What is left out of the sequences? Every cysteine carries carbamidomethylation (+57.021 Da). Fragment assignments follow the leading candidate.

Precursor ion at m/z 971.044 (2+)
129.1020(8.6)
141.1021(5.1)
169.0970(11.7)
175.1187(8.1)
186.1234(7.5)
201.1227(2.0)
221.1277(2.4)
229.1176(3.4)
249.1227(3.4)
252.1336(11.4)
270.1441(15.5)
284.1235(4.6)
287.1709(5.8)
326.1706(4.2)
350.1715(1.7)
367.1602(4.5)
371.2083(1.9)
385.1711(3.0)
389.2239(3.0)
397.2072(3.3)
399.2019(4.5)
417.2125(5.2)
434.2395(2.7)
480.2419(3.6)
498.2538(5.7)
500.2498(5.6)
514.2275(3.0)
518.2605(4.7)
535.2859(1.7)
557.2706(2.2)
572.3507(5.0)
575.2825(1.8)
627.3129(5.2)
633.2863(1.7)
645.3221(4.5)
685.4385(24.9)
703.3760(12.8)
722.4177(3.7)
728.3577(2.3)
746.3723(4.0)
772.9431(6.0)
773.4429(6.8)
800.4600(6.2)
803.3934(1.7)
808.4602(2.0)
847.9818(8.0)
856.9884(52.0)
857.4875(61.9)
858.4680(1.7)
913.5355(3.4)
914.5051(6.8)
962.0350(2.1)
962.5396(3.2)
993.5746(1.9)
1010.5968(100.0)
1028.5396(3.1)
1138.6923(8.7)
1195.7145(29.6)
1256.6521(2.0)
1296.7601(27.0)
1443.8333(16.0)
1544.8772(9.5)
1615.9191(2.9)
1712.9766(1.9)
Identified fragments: y1 (175.1187), y6 (572.3507), y7 (685.4385), y8 (800.4600), y10 (1010.5968), y11 (1138.6923), y12 (1195.7145), y13 (1296.7601), y14 (1443.8333), y14++ (722.4177), y15 (1544.8772), y15++ (772.9431), y16 (1615.9191), y16++ (808.4602), y17 (1712.9766), y17++ (856.9884), y18++ (914.5051), b2 (229.1176), b3 (326.1706), b4 (397.2072), b5 (498.2538), b6 (645.3221), b7 (746.3723), b8 (803.3934), b10 (1028.5396), b12 (1256.6521), y10-NH3 (993.5746), y17-H2O++ (847.9818), b5-H2O (480.2419), b6-H2O (627.3129), b7-H2O (728.3577), a2 (201.1227), prec-H2O++ (962.0350), internal PA-CO (141.1021), internal PA (169.0970), internal GK (186.1234), internal TF-CO (221.1277), internal TF (249.1227), internal PAT-H2O (252.1336), internal PAT (270.1441), internal DPA (284.1235), internal TGK (287.1709), internal TFT (350.1715), internal DPAT (385.1711), internal PATF (417.2125), internal FTGK (434.2395), internal PATFT (518.2605), internal PATFTG (575.2825), y15++ 13C (773.4429), y17++ 13C (857.4875), prec-H2O++ 13C (962.5396)
Call: IDPATFTGKPIDLGGLAVR, 99%
Explained intensity: 91%
Bond coverage: 14 of 18

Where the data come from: Sample details: organism: Metallosphaera javensis; material: whole cells; treatment: none (host monoculture). Proteins were proteolysed with trypsin. Mass spectrometer Orbitrap Exploris 480, fragmentation HCD.